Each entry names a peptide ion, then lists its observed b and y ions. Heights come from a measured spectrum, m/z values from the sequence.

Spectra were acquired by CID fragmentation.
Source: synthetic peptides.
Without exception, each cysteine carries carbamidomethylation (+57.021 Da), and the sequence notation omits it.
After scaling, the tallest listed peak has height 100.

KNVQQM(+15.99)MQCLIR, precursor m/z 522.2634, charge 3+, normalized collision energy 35
175.12	32 y1,
201.15	7 y3^2,
243.15	28 b2,
281.16	6 y4^2,
288.20	25 y2,
299.67	12 b5^2,
342.21	23 b3,
345.19	14 y5^2,
373.19	32 b6^2,
401.29	48 y3,
410.71	21 y6^2,
438.71	44 b7^2,
470.27	49 b4,
484.23	100 y7^2,
548.26	44 y8^2,
561.32	74 y4,
582.75	20 b9^2,
598.33	51 b5,
612.29	48 y9^2,
639.29	40 b10^2,
661.82	87 y10^2,
689.38	79 y5,
695.84	43 b11^2,
718.84	14 y11^2,
745.37	20 b6,
820.42	19 y6,
876.41	11 b7,
967.45	4 y7,
1004.47	2 b8,
1164.50	1 b9,
1277.58	1 b10

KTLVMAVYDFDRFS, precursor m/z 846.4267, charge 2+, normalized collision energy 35
253.12	1 y2,
343.23	3 b3,
372.23	1 b7^2,
409.22	22 y3,
442.30	13 b4,
475.21	1 y7^2,
511.27	1 b9^2,
524.25	7 y4,
560.26	1 y9^2,
573.34	16 b5,
584.81	1 b10^2,
642.32	2 b11^2,
644.38	27 b6,
671.31	63 y5,
675.31	1 y11^2,
720.37	42 b12^2,
731.86	3 y12^2,
743.45	54 b7,
782.38	6 y13^2,
786.34	43 y6,
793.91	81 b13^2,
906.51	21 b8,
949.41	100 y7,
1021.54	40 b9,
1048.47	59 y8,
1119.51	71 y9,
1168.61	4 b10,
1250.55	73 y10,
1283.63	14 b11,
1349.62	21 y11,
1439.74	3 b12,
1462.70	17 y12,
1563.75	19 y13,
1586.80	1 b13

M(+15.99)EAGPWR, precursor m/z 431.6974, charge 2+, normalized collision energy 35
175.12	11 y1,
258.14	1 y4^2,
277.09	44 b2,
293.66	1 y5^2,
348.12	43 b3,
361.20	3 y2,
405.14	9 b4,
458.25	17 y3,
502.20	1 b5,
515.27	81 y4,
586.31	100 y5,
688.28	5 b6,
715.35	7 y6

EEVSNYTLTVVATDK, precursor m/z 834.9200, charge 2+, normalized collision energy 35
262.14	6 y2,
358.16	2 b3,
363.19	5 y3,
367.21	1 y7^2,
434.22	25 y4,
474.27	15 y9^2,
533.29	23 y5,
559.24	17 b5,
612.83	5 y11^2,
632.36	21 y6,
656.34	21 y12^2,
705.88	56 y13^2,
722.30	39 b6,
733.41	100 y7,
770.40	56 y14^2,
846.49	29 y8,
936.43	10 b8,
947.54	81 y9,
1037.48	4 b9,
1110.60	55 y10,
1136.55	7 b10,
1224.65	31 y11,
1235.62	11 b11,
1306.65	10 b12,
1311.68	35 y12,
1407.70	14 b13,
1410.75	19 y13,
1522.73	12 b14

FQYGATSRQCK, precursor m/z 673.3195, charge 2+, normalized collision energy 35
276.13	39 b2,
307.14	6 y2,
339.67	1 y5^2,
390.20	1 y6^2,
425.71	2 y7^2,
435.20	3 y3,
439.20	12 b3,
454.22	6 y8^2,
456.22	1 b8^2,
496.22	2 b4,
520.25	1 b9^2,
535.76	100 y9^2,
567.26	4 b5,
591.30	32 y4,
599.79	20 y10^2,
600.27	20 b10^2,
678.34	5 y5,
755.34	1 b7,
779.38	44 y6,
850.42	16 y7,
907.44	69 y8,
911.44	11 b8,
1039.50	13 b9,
1070.50	100 y9,
1198.56	1 y10,
1199.53	13 b10

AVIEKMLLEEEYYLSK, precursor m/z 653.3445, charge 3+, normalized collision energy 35
234.14	3 y2,
284.20	1 b3,
337.18	1 y5^2,
347.23	3 y3,
393.23	1 b7^2,
401.70	1 y6^2,
413.24	2 b4,
449.78	2 b8^2,
466.22	2 y7^2,
510.29	6 y4,
514.30	4 b9^2,
530.75	3 y8^2,
541.33	1 b5,
578.82	4 b10^2,
587.29	7 y9^2,
643.34	7 b11^2,
643.83	7 y10^2,
672.37	1 b6,
673.36	9 y5,
709.35	1 y11^2,
724.87	4 b12^2,
773.40	4 y12^2,
785.46	6 b7,
802.40	7 y6,
806.40	5 b13^2,
837.92	16 y13^2,
862.94	4 b14^2,
894.46	100 y14^2,
898.54	6 b8,
906.46	4 b15^2,
931.44	6 y7,
943.99	1 y15^2,
1027.59	3 b9,
1060.48	4 y8,
1156.63	1 b10,
1173.57	1 y9,
1285.67	1 b11,
1286.65	1 y10,
1417.69	1 y11,
1448.73	1 b12